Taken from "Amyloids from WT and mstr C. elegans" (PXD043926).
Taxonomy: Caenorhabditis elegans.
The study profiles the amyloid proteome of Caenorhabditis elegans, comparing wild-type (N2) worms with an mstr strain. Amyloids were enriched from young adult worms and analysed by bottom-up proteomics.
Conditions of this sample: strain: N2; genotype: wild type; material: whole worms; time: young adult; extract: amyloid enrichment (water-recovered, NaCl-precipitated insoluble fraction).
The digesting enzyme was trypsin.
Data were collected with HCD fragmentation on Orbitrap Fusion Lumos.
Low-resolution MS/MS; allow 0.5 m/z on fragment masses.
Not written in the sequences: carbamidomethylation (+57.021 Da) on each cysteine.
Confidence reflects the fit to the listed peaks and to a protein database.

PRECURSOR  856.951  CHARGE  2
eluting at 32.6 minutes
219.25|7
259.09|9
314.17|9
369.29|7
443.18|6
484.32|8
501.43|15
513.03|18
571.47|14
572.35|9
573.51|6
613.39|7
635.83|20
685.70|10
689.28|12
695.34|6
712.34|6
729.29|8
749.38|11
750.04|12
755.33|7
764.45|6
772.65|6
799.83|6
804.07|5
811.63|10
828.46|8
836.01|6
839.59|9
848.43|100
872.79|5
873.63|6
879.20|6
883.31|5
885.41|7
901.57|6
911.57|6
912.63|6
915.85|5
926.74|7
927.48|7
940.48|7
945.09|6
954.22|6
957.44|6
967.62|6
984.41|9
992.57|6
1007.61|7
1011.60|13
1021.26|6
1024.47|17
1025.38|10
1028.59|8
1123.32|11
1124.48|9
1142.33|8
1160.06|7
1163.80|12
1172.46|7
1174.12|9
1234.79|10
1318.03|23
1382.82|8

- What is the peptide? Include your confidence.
  NAQEELAEVVEGLRR
Probability correct: 0.99

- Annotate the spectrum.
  {"parent-H2O++": 848.43, "y11++": 635.83, "y4+": 501.43, "y10++": 571.47, "y9-NH3+": 1011.60, "y7-NH3+": 811.63, "b3+": 314.17, "b9+": 984.41, "y9+": 1028.59, "y4-NH3+": 484.32, "y7+": 828.46, "y5-NH3+": 613.39, "b8+": 885.41, "y8-NH3+": 940.48, "b4+": 443.18, "y13++": 764.45, "b9-NH3+": 967.62}

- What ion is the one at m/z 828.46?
  The ion at m/z 828.46 is y7+, corresponding to the last 7 residues (VVEGLRR), charge 1+.